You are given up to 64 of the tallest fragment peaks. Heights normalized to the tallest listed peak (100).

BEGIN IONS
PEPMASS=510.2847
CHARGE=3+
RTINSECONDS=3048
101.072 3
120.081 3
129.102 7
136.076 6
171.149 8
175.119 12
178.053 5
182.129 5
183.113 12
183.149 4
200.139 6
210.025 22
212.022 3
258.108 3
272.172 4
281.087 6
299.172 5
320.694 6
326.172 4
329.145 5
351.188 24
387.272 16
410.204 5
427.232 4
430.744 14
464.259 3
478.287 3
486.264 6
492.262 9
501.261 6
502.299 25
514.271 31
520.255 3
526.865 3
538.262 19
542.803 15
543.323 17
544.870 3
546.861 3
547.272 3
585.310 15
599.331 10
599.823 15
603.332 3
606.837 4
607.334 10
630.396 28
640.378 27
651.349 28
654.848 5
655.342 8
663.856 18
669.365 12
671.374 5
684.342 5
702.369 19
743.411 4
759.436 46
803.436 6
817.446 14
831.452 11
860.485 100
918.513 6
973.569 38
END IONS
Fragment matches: 860.485 (y7); 759.436 (y6); 973.569 (y8); 514.271 (b9 2+); 630.396 (y5); 502.299 (y4); 538.262 (b5-H2O); 387.272 (y3); 542.803 (y9-NH3 2+); 430.744 (y7 2+); 175.119 (y1); 200.139 (a2); 410.204 (b4-H2O); 299.172 (b3); 329.145 (int. AEQ); 606.837 (y10-H2O 2+); 478.287 (y8-H2O 2+); 258.108 (int. EQ); 101.072 (a1)
Ranked matches: {"QVAEQLTEKDVIR": "confident, 99%"}
Theoretical neutral mass: 1527.8257 Da; Share of listed intensity explained: 49%; Bond coverage: 8 of 12; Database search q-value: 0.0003

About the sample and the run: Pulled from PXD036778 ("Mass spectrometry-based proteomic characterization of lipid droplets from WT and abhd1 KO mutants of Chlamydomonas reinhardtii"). Species sampled: Chlamydomonas reinhardtii. The sample: material: isolated lipid droplets; treatment: nitrogen starvation; genotype: wild type. Proteins were digested with trypsin. Analysis was carried out on Q Exactive HF.